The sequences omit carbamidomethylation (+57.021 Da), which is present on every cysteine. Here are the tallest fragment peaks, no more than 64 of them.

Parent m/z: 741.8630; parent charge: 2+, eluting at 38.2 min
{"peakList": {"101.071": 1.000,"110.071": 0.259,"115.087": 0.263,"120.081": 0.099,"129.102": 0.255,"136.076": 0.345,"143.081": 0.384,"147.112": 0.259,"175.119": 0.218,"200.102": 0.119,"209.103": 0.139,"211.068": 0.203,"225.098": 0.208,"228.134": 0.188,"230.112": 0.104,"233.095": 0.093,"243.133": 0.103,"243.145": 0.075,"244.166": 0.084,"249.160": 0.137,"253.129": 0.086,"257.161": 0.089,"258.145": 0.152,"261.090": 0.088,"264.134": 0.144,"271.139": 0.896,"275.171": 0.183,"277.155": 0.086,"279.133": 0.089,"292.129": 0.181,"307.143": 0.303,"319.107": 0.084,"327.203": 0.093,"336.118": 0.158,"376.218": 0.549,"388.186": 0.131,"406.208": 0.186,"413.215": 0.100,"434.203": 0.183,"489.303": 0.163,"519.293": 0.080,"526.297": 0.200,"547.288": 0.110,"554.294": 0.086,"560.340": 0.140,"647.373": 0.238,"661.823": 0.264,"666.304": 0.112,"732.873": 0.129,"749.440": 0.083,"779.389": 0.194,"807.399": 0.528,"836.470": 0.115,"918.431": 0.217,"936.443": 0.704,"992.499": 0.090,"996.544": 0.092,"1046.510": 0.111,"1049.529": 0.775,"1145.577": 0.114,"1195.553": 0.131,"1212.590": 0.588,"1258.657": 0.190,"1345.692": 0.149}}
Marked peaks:
m/z 147.112: y1
m/z 275.171: y2
m/z 376.218: y3
m/z 489.303: y4
m/z 560.340: y5
m/z 647.373: y6
m/z 807.399: y7
m/z 936.443: y8
m/z 1049.529: y9
m/z 1212.590: y10
m/z 143.081: b2
m/z 271.139: b3
m/z 434.203: b4
m/z 547.288: b5
m/z 129.102: y1-H2O
m/z 257.161: y2-H2O
m/z 258.145: y2-NH3
m/z 918.431: y8-H2O
m/z 661.823: y11-H2O^2+
m/z 253.129: b3-H2O
m/z 115.087: a2
m/z 243.145: a3
m/z 406.208: a4
m/z 519.293: a5
m/z 200.102: int. AQ
m/z 230.112: int. TQ
m/z 243.133: int. LE
m/z 249.160: int. YL-CO
m/z 264.134: int. QY-CO
m/z 277.155: int. YL
m/z 292.129: int. QY
m/z 319.107: int. CSA
m/z 101.071: immonium Q
m/z 136.076: immonium Y
Best match: AAQYLECSALTQK
Confidence: 90%
Other possibilities: none
Chemical formula: C63H103N17O22S | Monoisotopic mass: 1481.7184 Da | Error: -4.7 ppm | Intensity explained: 69% | Bonds covered: 11 of 12 | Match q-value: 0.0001 | Measured neutral mass: 1481.711 Da
Another precursor seems to contribute: HSLVEADIAATAER (2+), giving y1 175.119, b2 225.098, y10 1046.510, y11 1145.577, y12 1258.657, y13 1345.692

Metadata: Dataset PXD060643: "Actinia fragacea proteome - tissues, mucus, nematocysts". This one is from Actinia fragacea. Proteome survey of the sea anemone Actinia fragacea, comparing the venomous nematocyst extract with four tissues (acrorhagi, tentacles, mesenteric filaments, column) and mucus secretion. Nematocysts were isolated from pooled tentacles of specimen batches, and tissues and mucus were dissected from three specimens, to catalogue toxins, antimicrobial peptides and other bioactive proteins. Protease for the digest: trypsin. Tandem mass spectra were obtained on Q Exactive HF.